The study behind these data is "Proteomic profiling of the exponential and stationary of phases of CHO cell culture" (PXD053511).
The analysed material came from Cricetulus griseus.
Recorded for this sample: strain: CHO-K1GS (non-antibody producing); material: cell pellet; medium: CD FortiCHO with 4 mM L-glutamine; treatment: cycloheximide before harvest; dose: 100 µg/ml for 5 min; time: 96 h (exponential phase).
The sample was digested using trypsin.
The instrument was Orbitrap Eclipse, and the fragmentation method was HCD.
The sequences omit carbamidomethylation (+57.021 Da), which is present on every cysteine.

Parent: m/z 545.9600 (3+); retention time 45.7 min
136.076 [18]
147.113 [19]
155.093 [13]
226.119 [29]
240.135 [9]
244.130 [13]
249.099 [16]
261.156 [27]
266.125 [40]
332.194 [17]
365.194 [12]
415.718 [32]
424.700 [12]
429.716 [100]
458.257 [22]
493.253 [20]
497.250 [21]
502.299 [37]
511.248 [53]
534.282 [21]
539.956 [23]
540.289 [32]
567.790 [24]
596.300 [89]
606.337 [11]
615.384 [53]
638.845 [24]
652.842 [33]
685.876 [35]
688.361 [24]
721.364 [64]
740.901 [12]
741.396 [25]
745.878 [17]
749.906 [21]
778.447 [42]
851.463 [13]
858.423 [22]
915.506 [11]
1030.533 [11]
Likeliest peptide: HQVQIDHYLGLANK
Probability correct: 99%
PTMs: none
Monoisotopic mass: 1634.8529 Da
Error: +3.2 ppm
Intensity explained: 83%
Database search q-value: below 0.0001
Neutral mass: 1634.858 Da
Residues whose order the peaks leave open: none
Fragment ions:
136.076 [18] [immonium Y]
147.113 [19] [y1]
155.093 [13] [unknown]
226.119 [29] [unknown]
240.135 [9] [unknown]
244.130 [13] [y2-NH3]
249.099 [16] [b2-NH3]
261.156 [27] [y2]
266.125 [40] [b2]
332.194 [17] [y3]
365.194 [12] [b3]
415.718 [32] [unknown]
424.700 [12] [unknown]
429.716 [100] [b7++]
458.257 [22] [y8++]
493.253 [20] [b4]
497.250 [21] [unknown]
502.299 [37] [y5]
511.248 [53] [b8++]
534.282 [21] [unknown]
539.956 [23] [parent-H2O+++]
540.289 [32] [parent-NH3+++]
567.790 [24] [b9++]
596.300 [89] [b10++]
606.337 [11] [b5]
615.384 [53] [y6]
638.845 [24] [unknown]
652.842 [33] [b11++]
685.876 [35] [y12++]
688.361 [24] [b12++]
721.364 [64] [b6]
740.901 [12] [y13-H2O++]
741.396 [25] [y13-NH3++]
745.878 [17] [unknown]
749.906 [21] [y13++]
778.447 [42] [y7]
851.463 [13] [unknown]
858.423 [22] [b7]
915.506 [11] [y8]
1030.533 [11] [y9]